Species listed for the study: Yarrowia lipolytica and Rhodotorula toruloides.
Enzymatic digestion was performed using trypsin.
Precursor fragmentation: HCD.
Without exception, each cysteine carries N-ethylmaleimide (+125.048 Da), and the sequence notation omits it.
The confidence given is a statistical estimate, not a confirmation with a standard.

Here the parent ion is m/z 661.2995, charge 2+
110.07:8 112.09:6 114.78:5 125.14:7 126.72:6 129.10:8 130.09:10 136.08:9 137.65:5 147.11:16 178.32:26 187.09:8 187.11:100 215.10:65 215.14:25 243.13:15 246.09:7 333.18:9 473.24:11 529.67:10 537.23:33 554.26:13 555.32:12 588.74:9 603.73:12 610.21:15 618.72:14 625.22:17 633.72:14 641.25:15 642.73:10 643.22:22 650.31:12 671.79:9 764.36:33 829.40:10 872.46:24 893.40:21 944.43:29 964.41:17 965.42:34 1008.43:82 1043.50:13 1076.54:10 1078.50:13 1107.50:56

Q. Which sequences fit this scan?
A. DVVDENLGM(+15.99)GEK (secure)

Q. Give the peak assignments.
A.
- 187.11: a2
- 1008.43: y9
- 215.10: b2
- 1107.50: y10
- 537.23: y5
- 764.36: y7
- 944.43: y9-CH4SO
- 893.40: y8
- 147.11: y1
- 1043.50: y10-CH4SO
- 554.26: y10++
- 650.31: y6
- 473.24: y5-CH4SO
- 130.09: y1-NH3
- 829.40: y8-CH4SO
- 333.18: y3
- 129.10: y1-H2O

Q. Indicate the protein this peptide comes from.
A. Replication protein A subunit (FGENESH: predicted gene_7.290, A0A0K3CE99, Rhodotorula toruloides), residues 454 to 465; the same sequence is also encoded elsewhere (other genes: 2).